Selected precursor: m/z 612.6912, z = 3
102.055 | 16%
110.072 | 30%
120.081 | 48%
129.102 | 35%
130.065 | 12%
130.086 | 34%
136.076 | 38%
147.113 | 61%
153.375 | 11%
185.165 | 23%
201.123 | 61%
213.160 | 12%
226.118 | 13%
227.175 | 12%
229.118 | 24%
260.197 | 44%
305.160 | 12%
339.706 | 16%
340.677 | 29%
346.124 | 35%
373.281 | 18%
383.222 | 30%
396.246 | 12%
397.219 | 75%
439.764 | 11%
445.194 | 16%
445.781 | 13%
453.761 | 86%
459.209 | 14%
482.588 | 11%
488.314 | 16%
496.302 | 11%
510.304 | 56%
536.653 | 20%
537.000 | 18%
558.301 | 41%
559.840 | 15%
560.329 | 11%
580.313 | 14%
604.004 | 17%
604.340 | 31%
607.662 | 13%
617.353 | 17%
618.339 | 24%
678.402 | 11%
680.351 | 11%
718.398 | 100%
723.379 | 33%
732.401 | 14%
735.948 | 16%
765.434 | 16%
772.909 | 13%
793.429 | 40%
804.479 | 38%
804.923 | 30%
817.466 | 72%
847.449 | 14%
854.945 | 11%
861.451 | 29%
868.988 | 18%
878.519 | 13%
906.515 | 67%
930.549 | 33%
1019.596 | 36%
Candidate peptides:
#1 VEHSRALLLVTEDILK - 99%
PTMs: none; Molecular formula: C82H142N22O25; Calculated mass: 1835.0516 Da; Precursor error: +0.1 ppm; Explained intensity: 70%; Species: Homo sapiens; Measured neutral mass: 1835.052 Da; Order taken from the database: S4-R5
Peaks accounted for: 102.055 = immonium E | 110.072 = immonium H | 129.102 = y1-H2O | 130.086 = y1-NH3 | 147.113 = y1 | 185.165 = LV-CO internal | 201.123 = a2 | 213.160 = LV internal | 227.175 = LL internal | 229.118 = b2 | 260.197 = y2 | 305.160 = b5 2+ | 340.677 = b6 2+ | 346.124 = TED internal | 373.281 = y3 | 397.219 = b7 2+ | 445.194 = VTED internal | 453.761 = b8 2+ | 459.209 = TEDI internal | 488.314 = y4 | 510.304 = b9 2+ | 536.653 = y14 3+ | 559.840 = b10 2+ | 617.353 = y5 | 680.351 = b6 | 718.398 = y6 | 732.401 = b13 2+ | 735.948 = y13 2+ | 765.434 = a7 | 793.429 = b7 | 804.479 = y14 2+ | 817.466 = y7 | 868.988 = y15 2+ | 878.519 = a8 | 906.515 = b8 | 930.549 = y8 | 1019.596 = b9

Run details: Source species: Homo sapiens. Digestion was done with trypsin. The fragmentation method was HCD.